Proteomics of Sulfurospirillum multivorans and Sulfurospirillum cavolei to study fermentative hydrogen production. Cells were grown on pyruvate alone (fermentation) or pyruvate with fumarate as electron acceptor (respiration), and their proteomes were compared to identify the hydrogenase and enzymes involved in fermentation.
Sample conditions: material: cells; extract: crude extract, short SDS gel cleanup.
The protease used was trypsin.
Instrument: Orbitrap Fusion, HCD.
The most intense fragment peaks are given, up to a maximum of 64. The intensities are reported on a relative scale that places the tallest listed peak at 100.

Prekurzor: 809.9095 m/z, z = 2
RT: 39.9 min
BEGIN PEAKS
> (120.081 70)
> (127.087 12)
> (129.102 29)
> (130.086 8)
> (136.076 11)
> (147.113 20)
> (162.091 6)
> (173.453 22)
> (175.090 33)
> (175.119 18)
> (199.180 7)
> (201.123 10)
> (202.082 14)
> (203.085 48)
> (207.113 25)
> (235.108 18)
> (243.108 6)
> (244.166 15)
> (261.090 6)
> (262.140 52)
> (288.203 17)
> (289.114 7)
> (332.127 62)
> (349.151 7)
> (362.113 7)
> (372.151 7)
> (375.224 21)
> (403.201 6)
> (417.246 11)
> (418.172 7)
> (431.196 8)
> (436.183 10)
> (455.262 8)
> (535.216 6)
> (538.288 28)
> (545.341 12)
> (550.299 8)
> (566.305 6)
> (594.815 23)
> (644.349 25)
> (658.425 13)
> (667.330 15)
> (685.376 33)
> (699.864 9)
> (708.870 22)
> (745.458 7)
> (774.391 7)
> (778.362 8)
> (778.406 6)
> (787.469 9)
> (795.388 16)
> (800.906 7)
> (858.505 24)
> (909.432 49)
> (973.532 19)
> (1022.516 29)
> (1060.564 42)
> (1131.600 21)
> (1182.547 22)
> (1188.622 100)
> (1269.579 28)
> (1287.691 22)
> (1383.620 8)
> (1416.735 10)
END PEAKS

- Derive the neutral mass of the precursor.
  The neutral mass is 1617.804 Da, from (m/z − 1.00728) × 2.

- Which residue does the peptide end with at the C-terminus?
  R, that is, arginine.

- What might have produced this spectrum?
  AMEVGASDAELKEIR [secure]

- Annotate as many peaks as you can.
  1188.62 (y11), 332.13 (b3), 203.09 (b2), 1060.56 (y9), 175.09 (a2), 644.35 (y12^2+), 858.51 (y7), 594.82 (y11^2+), 1287.69 (y12), 708.87 (y13^2+), 1131.60 (y10), 973.53 (y8), 175.12 (y1), 288.20 (y2), 658.43 (y5), 545.34 (y4), 417.25 (y3), 1416.74 (y13), 699.86 (y13-H2O^2+), 787.47 (y6), 431.20 (b4), 800.91 (prec-H2O^2+), 774.39 (y14^2+), 403.20 (a4), 566.31 (y10^2+), 261.09 (internal-ME)
Probably co-isolated: FSNSC[Carbamidomethyl]LNQEYIDK (2+), giving 147.11 (y1), 235.11 (b2), 262.14 (y2), 349.15 (b3), 375.22 (y3), 436.18 (b4), 538.29 (y4), 667.33 (y5), 795.39 (y6), 909.43 (y7), 1022.52 (y8), 1182.55 (y9), 1269.58 (y10), 1383.62 (y11)